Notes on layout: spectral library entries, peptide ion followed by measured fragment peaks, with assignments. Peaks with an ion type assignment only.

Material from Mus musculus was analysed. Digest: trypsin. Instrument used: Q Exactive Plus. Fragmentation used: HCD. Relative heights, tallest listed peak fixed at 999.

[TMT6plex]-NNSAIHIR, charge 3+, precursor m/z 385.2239
110.0711 891 Imm-H
158.0917 87 y1-NH3
175.1181 976 y1
213.1335 699 y3(2+)
223.1542 335 internal IH-CO
230.1691 653 intact tag
251.1487 450 internal IH
271.1746 120 y2-NH3
288.2016 541 y2
316.2169 101 a1
344.2114 653 b1
408.2335 186 y3-NH3
425.2598 999 y3
430.2595 222 a2
458.2537 942 b2
517.2900 233 a3
527.2755 179 b3-H2O
538.3434 538 y4
545.2855 686 b3
588.3267 226 a4
609.3802 149 y5
616.3225 479 b4
729.4048 98 b5
How sure: secure, 99%

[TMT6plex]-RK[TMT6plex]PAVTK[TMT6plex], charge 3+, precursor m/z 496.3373
230.1693 885 intact tag
372.2668 131 b2(2+)
376.2746 181 y1
386.2700 171 b1
477.3212 255 y2
490.3298 82 precursor-H2O(3+)
490.6616 999 precursor-NH3(3+)
505.8455 90 b5(2+)
551.3714 159 y6(2+)
629.4196 132 y4-H2O
744.4773 259 y5
How sure: probable, 90%

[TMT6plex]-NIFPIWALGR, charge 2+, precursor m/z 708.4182
120.0805 178 Imm-F
158.0918 214 y1-NH3
159.0910 750 Imm-W
175.1182 548 y1
183.1483 158 internal PI-CO
211.1432 131 internal PI
215.1129 157 y2-NH3
230.1692 999 intact tag
232.1395 113 y2
258.1227 119 internal WA
316.2169 204 a1
328.1964 112 y3-NH3
344.2117 976 b1
345.2202 93 y3
397.2216 190 internal PIW
416.2599 103 y4
429.3004 404 a2
457.2951 784 b2
468.2586 244 internal PIWA
576.3701 126 a3
604.3633 726 b3
699.9064 110 precursor-NH3(2+)
786.5018 105 a5
812.4736 471 y7
814.4982 449 b5
959.5410 280 y8
1072.6223 209 y9
How sure: secure, 99%